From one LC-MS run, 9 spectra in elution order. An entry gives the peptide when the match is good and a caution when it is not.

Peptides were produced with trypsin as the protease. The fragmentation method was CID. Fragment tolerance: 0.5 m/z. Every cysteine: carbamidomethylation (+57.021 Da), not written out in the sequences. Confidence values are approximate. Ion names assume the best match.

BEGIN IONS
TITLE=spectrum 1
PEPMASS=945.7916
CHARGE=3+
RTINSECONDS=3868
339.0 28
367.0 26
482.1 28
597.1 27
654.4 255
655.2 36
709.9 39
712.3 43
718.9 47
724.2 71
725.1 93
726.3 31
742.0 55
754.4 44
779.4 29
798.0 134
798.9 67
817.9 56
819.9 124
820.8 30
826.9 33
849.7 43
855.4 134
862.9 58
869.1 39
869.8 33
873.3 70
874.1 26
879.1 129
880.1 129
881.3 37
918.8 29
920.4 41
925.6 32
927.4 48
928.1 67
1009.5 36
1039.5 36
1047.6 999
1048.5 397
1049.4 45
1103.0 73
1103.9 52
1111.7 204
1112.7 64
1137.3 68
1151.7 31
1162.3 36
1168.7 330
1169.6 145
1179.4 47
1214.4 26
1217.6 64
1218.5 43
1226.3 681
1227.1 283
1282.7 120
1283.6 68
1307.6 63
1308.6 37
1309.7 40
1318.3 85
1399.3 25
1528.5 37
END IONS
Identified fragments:
* 1009.5 = y9
* 1307.6 = y12
* 654.4 = y12^2+
* 718.9 = y13^2+
* 754.4 = y14^2+
* 819.9 = y15^2+
* 1047.6 = y19^2+
* 1111.7 = y20^2+
* 1168.7 = y21^2+
* 1226.3 = y22^2+
* 1282.7 = y23^2+
* 855.4 = y23^3+
* 1318.3 = y24^2+
* 879.1 = y24^3+
* 724.2 = b7-18
* 725.1 = b7-17
* 726.3 = b7-17 iso1
* 1308.6 = y12 iso1
Suggested sequence: EAALN[Deamidated]NQPMQVMAEPSNEPAPALFHK
P(correct): 0.65
Alternative assignments: EAALNN[Deamidated]QPMQVMAEPSNEPAPALFHK [0.15]; EAALNNQ[Deamidated]PMQVMAEPSNEPAPALFHK [0.05]

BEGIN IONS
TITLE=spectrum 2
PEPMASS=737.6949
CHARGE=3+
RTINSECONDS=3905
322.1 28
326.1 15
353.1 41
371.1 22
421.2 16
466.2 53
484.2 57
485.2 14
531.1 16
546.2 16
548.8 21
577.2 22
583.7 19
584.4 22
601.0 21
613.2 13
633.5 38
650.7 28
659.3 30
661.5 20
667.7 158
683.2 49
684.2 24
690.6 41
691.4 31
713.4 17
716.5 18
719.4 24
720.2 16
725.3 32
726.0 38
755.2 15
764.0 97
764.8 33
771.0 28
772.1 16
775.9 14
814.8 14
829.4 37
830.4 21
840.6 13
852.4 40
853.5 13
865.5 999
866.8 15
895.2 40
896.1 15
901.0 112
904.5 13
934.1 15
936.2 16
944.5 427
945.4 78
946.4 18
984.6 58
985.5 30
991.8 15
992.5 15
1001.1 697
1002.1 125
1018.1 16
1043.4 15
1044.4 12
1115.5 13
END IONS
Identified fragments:
* 661.5 = y5
* 322.1 = b3
* 683.2 = b6
* 484.2 = b8^2+
* 633.5 = b11^2+
* 719.4 = b13^2+
* 684.2 = b6 iso1
Suggested sequence: AHLVFDFHQAVDGLQ[Deamidated]EVQ[Deamidated]R
P(correct): 0.50
Alternative assignments: AHLVFDFHQAVDGLQ[Deamidated]EVQR as its M+1 isotope [0.15]; AHLVFDFHQ[Deamidated]AVDGLQEVQR as its M+1 isotope [0.15]; AHLVFDFHQ[Deamidated]AVDGLQ[Deamidated]EVQR [0.05]; something else [0.15]

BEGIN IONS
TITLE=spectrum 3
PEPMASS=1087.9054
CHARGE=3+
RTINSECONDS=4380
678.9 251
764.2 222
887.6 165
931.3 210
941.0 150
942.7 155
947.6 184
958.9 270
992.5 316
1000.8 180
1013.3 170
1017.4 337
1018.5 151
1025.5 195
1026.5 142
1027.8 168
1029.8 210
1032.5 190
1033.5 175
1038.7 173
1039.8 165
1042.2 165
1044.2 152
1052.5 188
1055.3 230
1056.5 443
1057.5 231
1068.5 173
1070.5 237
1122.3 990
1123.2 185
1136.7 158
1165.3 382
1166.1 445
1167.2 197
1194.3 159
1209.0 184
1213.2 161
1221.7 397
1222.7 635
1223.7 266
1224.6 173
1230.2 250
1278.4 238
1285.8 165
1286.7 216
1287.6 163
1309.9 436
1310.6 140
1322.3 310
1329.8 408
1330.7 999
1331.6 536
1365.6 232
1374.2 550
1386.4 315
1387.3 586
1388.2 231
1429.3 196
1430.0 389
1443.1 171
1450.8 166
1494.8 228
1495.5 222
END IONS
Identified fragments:
* 1056.5 = y10
* 678.9 = y13^2+
* 764.2 = y15^2+
* 1166.1 = y22^2+
* 1230.2 = y23^2+
* 1310.6 = y24^2+
* 1374.2 = y25^2+
* 992.5 = y27^3+
* 931.3 = b8
* 1494.8 = b13
* 1209.0 = b22^2+
* 1038.7 = y10-18
* 1057.5 = y10 iso1
Suggested sequence: VSTVQQCQSPTN[Deamidated]YLQGLN[Deamidated]GKPIIAAPVFTK
P(correct): 0.50
Alternative assignments: VSTVQQCQSPTNYLQ[Deamidated]GLN[Deamidated]GKPIIAAPVFTK [0.15]; VSTVQQCQSPTNYLQGLN[Deamidated]GKPIIAAPVFTK as its M+1 isotope [0.10]; something else [0.25]

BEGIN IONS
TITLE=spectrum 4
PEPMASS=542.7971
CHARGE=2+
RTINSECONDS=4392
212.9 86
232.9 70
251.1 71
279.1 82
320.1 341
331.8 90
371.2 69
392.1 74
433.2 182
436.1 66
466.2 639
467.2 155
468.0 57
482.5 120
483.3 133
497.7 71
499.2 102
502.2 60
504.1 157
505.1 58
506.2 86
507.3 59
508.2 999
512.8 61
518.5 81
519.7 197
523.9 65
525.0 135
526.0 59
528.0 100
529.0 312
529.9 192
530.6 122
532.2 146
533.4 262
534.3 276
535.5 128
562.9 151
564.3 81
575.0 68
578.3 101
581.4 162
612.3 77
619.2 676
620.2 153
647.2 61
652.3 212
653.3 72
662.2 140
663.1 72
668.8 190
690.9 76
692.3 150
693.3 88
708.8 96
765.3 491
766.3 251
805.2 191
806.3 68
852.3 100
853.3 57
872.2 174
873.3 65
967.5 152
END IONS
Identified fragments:
* 232.9 = y2
* 320.1 = y3
* 433.2 = y4
* 504.1 = y5
* 619.2 = y6
* 872.2 = y9
* 466.2 = b5
* 652.3 = b7
* 765.3 = b8
* 852.3 = b9
* 967.5 = b10
* 467.2 = b5 iso1
* 505.1 = y5 iso1
* 620.2 = y6 iso1
* 653.3 = b7 iso1
* 766.3 = b8 iso1
* 853.3 = b9 iso1
* 873.3 = y9 iso1
Suggested sequence: VLPGVDALSN[Deamidated]V
P(correct): 0.98
PTMs: deamidation on N10 | Precursor error: -1.4 ppm | Matched intensity: 39% | Backbone bonds with an ion: 7 of 10 | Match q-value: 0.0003

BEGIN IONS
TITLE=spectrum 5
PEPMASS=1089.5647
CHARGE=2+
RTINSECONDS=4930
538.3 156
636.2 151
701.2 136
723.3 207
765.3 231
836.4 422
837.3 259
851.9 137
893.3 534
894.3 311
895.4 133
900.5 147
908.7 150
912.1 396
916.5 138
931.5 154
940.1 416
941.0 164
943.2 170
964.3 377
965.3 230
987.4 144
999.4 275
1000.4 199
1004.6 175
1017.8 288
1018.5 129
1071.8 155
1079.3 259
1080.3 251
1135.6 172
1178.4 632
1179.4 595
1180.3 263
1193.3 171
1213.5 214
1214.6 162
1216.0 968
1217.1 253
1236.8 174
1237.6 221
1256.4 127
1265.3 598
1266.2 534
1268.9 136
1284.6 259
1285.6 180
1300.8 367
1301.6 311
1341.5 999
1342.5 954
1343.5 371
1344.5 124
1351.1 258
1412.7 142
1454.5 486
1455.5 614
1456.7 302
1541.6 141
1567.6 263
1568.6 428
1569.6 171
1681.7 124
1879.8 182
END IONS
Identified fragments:
* 636.2 = y5
* 765.3 = y6
* 893.3 = y8
* 964.3 = y9
* 1079.3 = y10
* 1178.4 = y11
* 1341.5 = y12
* 1454.5 = y13
* 1567.6 = y14
* 940.1 = y17^2+
* 723.3 = b7
* 836.4 = b8
* 999.4 = b9
* 1213.5 = b11
* 1284.6 = b12
* 1412.7 = b14
* 1541.6 = b15
* 837.3 = b8 iso1
* 894.3 = y8 iso1
* 965.3 = y9 iso1
* 1000.4 = b9 iso1
* 1179.4 = y11 iso1
* 1214.6 = b11 iso1
* 1285.6 = b12 iso1
* 1342.5 = y12 iso1
Suggested sequence: IGQPTLLLYVDAGAETMTQR as its M+1 isotope
P(correct): 0.85
Alternative assignments: something else [0.15]
PTMs: none | Matched intensity: 47% | Backbone bonds with an ion: 10 of 19

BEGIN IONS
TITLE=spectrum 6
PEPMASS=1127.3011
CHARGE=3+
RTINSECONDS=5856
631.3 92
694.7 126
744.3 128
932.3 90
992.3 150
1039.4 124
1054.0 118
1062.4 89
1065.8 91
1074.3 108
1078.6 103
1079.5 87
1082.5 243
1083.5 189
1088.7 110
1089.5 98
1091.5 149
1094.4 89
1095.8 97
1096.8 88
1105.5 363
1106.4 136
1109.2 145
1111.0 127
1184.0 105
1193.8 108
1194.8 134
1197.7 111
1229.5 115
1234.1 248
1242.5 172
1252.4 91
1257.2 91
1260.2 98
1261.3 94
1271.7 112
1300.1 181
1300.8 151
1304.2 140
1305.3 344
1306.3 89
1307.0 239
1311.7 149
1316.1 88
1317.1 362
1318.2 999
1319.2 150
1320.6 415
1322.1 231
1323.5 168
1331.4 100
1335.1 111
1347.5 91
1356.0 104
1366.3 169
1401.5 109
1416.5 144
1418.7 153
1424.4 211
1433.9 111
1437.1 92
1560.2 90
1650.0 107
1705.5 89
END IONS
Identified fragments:
* 631.3 = y5
* 744.3 = y6
* 1082.5 = y9
* 1054.0 = y18^2+
* 1335.1 = y24^2+
* 992.3 = b9
* 1105.5 = b10
* 1197.7 = b22^2+
* 1318.2 = b24^2+
* 1083.5 = y9 iso1
* 1106.4 = b10 iso1
Suggested sequence: QVIQQNPALLPALLQQLGQENPQLLQQISR as its M+1 isotope
P(correct): 0.40
Alternative assignments: QVIQQNPALLPALLQQLGQEN[Deamidated]PQLLQQISR [0.20]; QVIQQNPALLPALLQQLGQENPQ[Deamidated]LLQQISR [0.10]; something else [0.30]

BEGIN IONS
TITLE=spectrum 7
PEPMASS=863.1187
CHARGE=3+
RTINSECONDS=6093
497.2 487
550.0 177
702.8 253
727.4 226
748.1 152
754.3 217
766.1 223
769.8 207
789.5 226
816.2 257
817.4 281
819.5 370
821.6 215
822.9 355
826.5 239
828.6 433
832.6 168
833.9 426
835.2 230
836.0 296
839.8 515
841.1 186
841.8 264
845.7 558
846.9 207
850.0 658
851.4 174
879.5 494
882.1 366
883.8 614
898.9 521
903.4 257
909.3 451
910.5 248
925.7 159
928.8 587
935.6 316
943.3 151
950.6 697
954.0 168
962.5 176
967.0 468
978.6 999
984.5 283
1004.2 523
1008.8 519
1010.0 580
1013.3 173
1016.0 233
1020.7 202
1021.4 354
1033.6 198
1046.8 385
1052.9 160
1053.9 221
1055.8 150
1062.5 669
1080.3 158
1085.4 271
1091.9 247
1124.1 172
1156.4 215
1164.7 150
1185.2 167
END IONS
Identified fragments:
* 909.3 = y8
* 1164.7 = y10
* 789.5 = y14^2+
* 833.9 = y23^3+
* 839.8 = b16^2+
Suggested sequence: STDFATSLSVKDAVRVDSGNYILK as its M+1 isotope
P(correct): 0.35
Alternative assignments: NDSGKYTLTIQNVLSAASMTFVVK [0.05]; something else [0.60]

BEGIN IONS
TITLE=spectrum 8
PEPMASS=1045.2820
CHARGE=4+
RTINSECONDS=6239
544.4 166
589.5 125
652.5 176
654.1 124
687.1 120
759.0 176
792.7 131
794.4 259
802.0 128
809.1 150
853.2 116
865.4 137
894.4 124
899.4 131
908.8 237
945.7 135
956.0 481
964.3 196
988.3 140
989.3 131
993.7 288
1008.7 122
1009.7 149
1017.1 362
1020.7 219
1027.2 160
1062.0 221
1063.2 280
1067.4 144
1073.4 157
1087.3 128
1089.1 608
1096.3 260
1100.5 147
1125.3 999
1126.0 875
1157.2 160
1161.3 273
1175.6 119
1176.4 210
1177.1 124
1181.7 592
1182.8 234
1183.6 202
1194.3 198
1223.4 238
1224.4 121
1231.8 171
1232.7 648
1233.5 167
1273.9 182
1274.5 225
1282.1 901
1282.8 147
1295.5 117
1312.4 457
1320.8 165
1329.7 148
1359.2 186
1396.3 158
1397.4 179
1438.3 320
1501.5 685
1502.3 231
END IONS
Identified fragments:
* 1125.3 = y19^2+
* 1181.7 = y20^2+
* 1282.1 = y22^2+
* 544.4 = b5
* 759.0 = b13^2+
* 908.8 = b16^2+
* 1073.4 = b19^2+
* 1295.5 = b22^2+
* 1501.5 = b26^2+
* 1067.4 = b28^3+ or y18^2+
* 1231.8 = b21^2+ or b32^3+
Suggested sequence: MLLADQGQSWKEEVVTIDTWMQGLLKPTCLYGQLPK as its M+1 isotope
P(correct): 0.50
Alternative assignments: MLLADQGQ[Deamidated]SWKEEVVTIDTWMQGLLKPTCLYGQLPK [0.15]; MLLADQ[Deamidated]GQSWKEEVVTIDTWMQGLLKPTCLYGQLPK [0.10]; something else [0.25]

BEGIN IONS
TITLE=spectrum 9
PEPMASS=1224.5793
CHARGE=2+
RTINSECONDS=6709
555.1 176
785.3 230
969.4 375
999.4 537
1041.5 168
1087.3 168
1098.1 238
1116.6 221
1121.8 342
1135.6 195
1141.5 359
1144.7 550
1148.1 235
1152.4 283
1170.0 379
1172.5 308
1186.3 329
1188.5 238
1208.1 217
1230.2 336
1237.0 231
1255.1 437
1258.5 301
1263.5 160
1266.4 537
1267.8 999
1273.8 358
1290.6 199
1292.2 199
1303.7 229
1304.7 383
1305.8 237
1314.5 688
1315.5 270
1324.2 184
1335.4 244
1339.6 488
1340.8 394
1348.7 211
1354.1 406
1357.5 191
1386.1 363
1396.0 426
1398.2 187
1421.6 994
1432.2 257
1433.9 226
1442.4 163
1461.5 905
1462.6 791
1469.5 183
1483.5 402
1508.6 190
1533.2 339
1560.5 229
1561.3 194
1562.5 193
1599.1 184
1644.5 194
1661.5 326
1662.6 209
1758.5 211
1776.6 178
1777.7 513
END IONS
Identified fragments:
* 999.4 = y8
* 1314.5 = y11
* 1461.5 = y12
* 1560.5 = y13
* 1661.5 = y14
* 1776.6 = y15
* 555.1 = b6-18
* 969.4 = b10-18
* 1315.5 = y11 iso1
* 1462.6 = y12 iso1
* 1561.3 = y13 iso1
* 1662.6 = y14 iso1
Suggested sequence: VN[Deamidated]AEGTVDTVFSEVCTYLDSLK
P(correct): 0.70
Alternative assignments: something else [0.30]